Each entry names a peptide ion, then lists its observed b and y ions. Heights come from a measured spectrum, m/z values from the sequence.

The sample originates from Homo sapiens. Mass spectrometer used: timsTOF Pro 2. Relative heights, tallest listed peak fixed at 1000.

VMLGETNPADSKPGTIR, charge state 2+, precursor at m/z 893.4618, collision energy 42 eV
288.203, 385 y2
344.200, 229 b3
389.251, 688 y3
446.272, 101 y4
530.264, 193 b5
543.325, 633 y5
631.312, 633 b6
671.420, 468 y6
745.355, 413 b7
758.452, 615 y7
842.408, 339 b8
873.479, 550 y8
944.516, 257 y9
1028.472, 101 b10
1041.569, 1000 y10
1115.504, 220 b11
1155.612, 211 y11
1243.599, 211 b12
1256.659, 257 y12
1385.702, 220 y13
1442.723, 183 y14
1555.807, 101 y15

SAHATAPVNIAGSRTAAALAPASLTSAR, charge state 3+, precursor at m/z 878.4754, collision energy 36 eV
296.135, 632 b3
367.172, 809 b4
468.220, 456 b5
539.257, 382 b6
547.320, 618 y5
667.352, 603 b14^2
753.395, 162 b16^2
802.442, 338 y8
824.432, 412 b18^2
873.479, 1000 y9
916.492, 309 b20^2
1033.542, 162 b11
1048.085, 779 y22^2
1083.603, 691 y23^2
1134.127, 750 y24^2
1169.646, 427 y25^2

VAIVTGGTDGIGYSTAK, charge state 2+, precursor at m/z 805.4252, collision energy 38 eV
284.197, 825 b3
383.265, 877 b4
406.230, 404 y4
484.313, 737 b5
541.334, 877 b6
569.293, 438 y5
626.314, 1000 y6
739.398, 544 y7
1069.516, 421 y11
1126.537, 175 y12
1227.585, 825 y13
1326.654, 737 y14
1439.738, 860 y15

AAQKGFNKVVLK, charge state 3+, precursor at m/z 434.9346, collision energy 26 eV
260.197, 1000 y2
271.140, 200 b3
359.265, 130 y3
424.274, 235 y7^2
458.334, 487 y4
472.769, 209 b9^2
516.832, 87 y9^2
586.429, 409 y5
603.325, 504 b6
616.380, 522 y11^2
700.472, 235 y6
845.463, 96 b8
847.540, 304 y7
904.561, 200 y8
944.531, 87 b9
1032.656, 87 y9

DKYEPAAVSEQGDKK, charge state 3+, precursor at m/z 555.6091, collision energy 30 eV
447.256, 825 y4
536.235, 1000 b4
704.325, 950 b6
704.357, 525 y6
775.362, 800 b7
791.389, 1000 y7
890.458, 800 y8
1032.532, 325 y10
1129.585, 750 y11

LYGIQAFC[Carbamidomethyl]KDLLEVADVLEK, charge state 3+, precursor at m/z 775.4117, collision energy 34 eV
277.155, 377 b2
334.176, 636 b3
447.260, 584 b4
488.308, 831 y4
508.287, 169 y9^2
598.792, 753 b10^2
603.335, 143 y5
655.334, 130 b11^2
674.372, 545 y6
773.440, 610 y7
875.458, 688 y15^2
902.483, 1000 y8
939.487, 520 y16^2
968.498, 377 b17^2
1024.540, 701 y18^2
1025.040, 559 b18^2
1106.072, 610 y19^2
1196.577, 130 b10
1243.678, 480 y11
1371.773, 442 y12

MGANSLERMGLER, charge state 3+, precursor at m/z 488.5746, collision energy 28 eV
381.208, 209 y6^2
445.729, 209 y7^2
474.267, 90 y4
502.271, 97 y8^2
545.787, 134 y9^2
602.809, 351 y10^2
605.308, 202 y5
638.327, 101 y11^2
666.838, 1000 y12^2
890.451, 179 y7

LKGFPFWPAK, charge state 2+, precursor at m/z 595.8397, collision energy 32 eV
218.150, 606 y2
315.203, 858 y3
446.276, 283 b4
501.282, 939 y4
648.350, 1000 y5
690.397, 404 b6
745.403, 252 y6
876.477, 212 b7
892.472, 394 y7
949.493, 485 y8

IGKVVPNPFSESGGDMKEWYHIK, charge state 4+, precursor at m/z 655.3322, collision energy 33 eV
397.256, 421 y3
398.276, 305 b4
403.250, 495 b8^2
497.345, 463 b5
502.272, 537 y7^2
560.319, 105 y4
567.792, 274 y8^2
594.397, 126 b6
653.816, 284 y10^2
708.440, 1000 b7
725.843, 674 y12^2
746.398, 242 y5
790.364, 389 y13^2
833.880, 474 y14^2
875.441, 568 y6
907.414, 253 y15^2
952.561, 358 b9
955.941, 274 y16^2
1003.536, 453 y7
1039.594, 211 b10
1134.576, 211 y8
1236.604, 105 b22^2
1363.646, 368 y11

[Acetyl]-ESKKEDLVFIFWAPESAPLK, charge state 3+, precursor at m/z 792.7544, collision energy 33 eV
357.250, 658 y3
371.211, 616 y7^2
406.729, 151 y8^2
499.769, 1000 y9^2
515.282, 575 b4
515.319, 740 y5
559.790, 603 b9^2
573.303, 959 y10^2
741.414, 630 y7
812.451, 863 y8
931.472, 384 b15^2
931.490, 164 y16^2
998.531, 137 y9
1145.599, 479 y10
1258.683, 343 y11

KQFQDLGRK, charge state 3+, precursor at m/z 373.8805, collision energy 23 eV
237.163, 654 y4^2
303.214, 779 y2
360.235, 442 y3
404.229, 577 b3
432.240, 615 y7^2
473.319, 1000 y4
487.264, 260 b8^2
588.346, 317 y5
647.315, 106 b5
716.405, 769 y6

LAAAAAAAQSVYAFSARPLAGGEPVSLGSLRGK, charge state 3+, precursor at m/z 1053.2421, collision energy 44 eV
327.203, 308 b4
398.240, 692 b5
469.277, 554 b6
507.309, 554 y10^2
540.314, 754 b7
611.351, 539 b8
617.373, 338 y6
739.410, 385 b9
926.524, 984 y19^2
1000.058, 477 y20^2
1117.108, 154 y22^2
1210.158, 169 y24^2
1274.188, 1000 y25^2
1309.706, 154 y26^2
1345.225, 415 y27^2
1380.743, 215 y28^2
1416.262, 631 y29^2
1487.299, 492 y31^2
1522.817, 154 y32^2